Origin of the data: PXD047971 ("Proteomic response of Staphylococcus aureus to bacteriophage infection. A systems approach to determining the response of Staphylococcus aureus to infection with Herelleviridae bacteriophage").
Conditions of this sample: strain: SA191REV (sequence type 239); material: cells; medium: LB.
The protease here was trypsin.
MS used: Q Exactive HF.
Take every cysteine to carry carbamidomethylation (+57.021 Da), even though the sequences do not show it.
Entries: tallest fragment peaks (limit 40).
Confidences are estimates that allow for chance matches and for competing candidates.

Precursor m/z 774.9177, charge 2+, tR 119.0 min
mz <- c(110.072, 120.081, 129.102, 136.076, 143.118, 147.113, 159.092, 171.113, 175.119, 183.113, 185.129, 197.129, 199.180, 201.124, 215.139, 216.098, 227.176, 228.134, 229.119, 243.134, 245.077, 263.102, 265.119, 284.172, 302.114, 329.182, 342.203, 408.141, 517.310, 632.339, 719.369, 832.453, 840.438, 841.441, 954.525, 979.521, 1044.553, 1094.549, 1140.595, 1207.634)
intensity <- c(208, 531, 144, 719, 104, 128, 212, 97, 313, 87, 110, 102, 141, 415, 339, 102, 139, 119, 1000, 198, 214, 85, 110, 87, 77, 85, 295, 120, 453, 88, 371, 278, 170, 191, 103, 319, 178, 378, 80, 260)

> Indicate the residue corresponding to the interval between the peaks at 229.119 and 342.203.
A residue mass of 113.084, that of leucine or isoleucine (L/I), matches the observed gap of 113.084.

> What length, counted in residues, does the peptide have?
Residue count: 14.

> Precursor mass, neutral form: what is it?
Result 1547.821 Da; calc: (m/z − 1.00728) × 2.

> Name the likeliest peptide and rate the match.
- VELLN(deam)FISDAIASR [0.99]

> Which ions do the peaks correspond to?
  175.119 y1
  517.310 y5
  632.339 y6
  719.369 y7
  832.453 y8
  979.521 y9
  1094.549 y10
  1207.634 y11
  229.119 b2
  342.203 b3
  201.124 a2
  185.129 int. AI
  199.180 int. LL-CO
  215.139 int. EL-CO
  227.176 int. LL
  243.134 int. EL
  263.102 int. N(deam)F
  120.081 immonium F

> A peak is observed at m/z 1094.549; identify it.
m/z 1094.549 represents y10, namely the last 10 residues (NFISDAIASR), charge 1+.

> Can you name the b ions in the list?
b2 and b3.

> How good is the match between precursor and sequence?
The calculated value is m/z 774.9170, and the resulting error is +0.9 ppm.

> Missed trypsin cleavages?
There are none.